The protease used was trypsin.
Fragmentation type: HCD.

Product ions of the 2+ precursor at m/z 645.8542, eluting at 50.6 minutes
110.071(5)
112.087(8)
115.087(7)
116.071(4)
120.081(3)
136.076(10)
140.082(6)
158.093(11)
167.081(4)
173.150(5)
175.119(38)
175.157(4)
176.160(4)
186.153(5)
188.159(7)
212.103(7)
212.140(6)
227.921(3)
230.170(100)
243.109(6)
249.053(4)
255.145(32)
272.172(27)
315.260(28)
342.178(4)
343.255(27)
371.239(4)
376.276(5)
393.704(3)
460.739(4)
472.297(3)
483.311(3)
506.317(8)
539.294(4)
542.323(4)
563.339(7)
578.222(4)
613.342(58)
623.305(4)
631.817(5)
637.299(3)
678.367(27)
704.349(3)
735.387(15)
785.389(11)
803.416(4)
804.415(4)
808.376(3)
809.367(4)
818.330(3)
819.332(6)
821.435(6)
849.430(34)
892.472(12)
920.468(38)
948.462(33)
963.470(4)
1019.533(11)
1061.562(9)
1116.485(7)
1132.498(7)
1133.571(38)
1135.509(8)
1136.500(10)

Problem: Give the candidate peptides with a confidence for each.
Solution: (tmt)-IYGDGNAVPR [99%]

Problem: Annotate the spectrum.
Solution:
cleaved tag: 230.170
y6: 613.342
y1: 175.119
b7: 920.468
b6: 849.430
y9: 948.462
y2-NH3: 255.145
a1: 315.260
b1: 343.255
b4: 678.367
y2: 272.172
b5: 735.387
a7: 892.472
b8: 1019.533
y8: 785.389
y1-NH3: 158.093
imm. Y: 136.076
b2: 506.317
imm. R-NH3: 112.087
b3: 563.339
internal GNA: 243.109
a6: 821.435
y3: 371.239
y5-NH3: 539.294
internal GNAV: 342.178

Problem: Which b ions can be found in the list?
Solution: b1, b2, b3, b4, b5, b6, b7 and b8.

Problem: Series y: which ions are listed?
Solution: y1, y2, y3, y6, y8 and y9.

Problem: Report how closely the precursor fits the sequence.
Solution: Using the theoretical m/z of 645.8538, one obtains an error of +0.6 ppm.